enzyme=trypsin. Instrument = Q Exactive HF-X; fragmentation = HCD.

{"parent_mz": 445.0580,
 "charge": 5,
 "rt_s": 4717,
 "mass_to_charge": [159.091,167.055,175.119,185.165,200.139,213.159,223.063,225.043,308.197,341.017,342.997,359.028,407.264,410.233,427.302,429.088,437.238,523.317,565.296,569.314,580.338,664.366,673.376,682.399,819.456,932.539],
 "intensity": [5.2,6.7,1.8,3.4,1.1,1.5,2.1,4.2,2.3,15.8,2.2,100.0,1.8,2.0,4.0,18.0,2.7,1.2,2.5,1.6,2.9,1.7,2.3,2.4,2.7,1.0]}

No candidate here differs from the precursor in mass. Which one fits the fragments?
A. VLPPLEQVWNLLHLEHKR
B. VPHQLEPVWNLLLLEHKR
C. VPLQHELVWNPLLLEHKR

The answer is A. Count the b and y ions that match: 11 for A, 3 for B and 3 for C.

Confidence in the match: confident
Peak labels:
mz,ion
159.091,imm. W
175.119,y1+
185.165,a2+
213.159,b2+
407.264,b4+
410.233,y6++
523.317,y8++
569.314,y4+
580.338,y9++
664.366,y10-H2O++
673.376,y10++
682.399,y5+
819.456,y6+
932.539,y7+